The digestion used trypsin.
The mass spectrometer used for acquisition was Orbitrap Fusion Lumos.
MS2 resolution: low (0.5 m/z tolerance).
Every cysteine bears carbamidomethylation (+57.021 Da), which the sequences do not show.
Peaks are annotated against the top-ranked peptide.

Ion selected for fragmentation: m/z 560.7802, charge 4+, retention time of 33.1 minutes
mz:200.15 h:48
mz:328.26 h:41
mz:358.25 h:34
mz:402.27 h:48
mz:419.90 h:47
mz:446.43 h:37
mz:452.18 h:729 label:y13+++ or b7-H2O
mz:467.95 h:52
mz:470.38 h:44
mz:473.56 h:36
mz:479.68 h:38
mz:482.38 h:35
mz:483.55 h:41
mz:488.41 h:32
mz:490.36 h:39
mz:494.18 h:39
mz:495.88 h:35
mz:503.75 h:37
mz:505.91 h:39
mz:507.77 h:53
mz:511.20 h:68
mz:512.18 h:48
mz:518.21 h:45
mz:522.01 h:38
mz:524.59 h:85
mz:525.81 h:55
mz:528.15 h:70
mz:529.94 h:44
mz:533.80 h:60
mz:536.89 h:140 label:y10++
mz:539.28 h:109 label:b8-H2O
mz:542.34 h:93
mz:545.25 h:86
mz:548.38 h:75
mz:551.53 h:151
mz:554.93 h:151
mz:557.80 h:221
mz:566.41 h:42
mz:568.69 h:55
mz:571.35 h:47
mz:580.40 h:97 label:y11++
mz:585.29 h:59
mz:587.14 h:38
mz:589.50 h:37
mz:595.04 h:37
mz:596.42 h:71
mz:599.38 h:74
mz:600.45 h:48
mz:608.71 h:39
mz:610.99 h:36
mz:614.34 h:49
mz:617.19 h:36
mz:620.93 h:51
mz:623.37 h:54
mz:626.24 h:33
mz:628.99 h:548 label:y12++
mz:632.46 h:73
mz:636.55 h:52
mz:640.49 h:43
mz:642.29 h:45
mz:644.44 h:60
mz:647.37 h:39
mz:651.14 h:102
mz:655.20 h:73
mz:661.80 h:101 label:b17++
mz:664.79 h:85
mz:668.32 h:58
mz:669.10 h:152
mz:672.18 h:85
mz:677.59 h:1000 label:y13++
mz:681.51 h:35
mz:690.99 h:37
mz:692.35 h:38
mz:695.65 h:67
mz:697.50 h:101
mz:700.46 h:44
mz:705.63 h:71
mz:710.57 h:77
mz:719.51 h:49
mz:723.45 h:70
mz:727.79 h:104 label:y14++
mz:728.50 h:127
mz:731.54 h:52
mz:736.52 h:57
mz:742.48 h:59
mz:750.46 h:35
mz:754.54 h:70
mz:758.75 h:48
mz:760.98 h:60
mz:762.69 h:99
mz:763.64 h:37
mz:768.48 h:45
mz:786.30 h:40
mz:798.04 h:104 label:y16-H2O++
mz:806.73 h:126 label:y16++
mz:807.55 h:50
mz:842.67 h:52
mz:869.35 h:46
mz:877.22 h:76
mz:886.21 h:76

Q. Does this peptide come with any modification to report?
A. No reportable modification.

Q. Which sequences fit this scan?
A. GAAGAAASASATPPSPGDAEGKRSR - 99%

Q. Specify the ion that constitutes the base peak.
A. The peak at m/z 677.59 is assigned to y13++, which represents the last 13 residues (PPSPGDAEGKRSR), charge 2+.

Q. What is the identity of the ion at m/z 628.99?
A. The signal at m/z 628.99 corresponds to y12++, namely the last 12 residues (PSPGDAEGKRSR), charge 2+.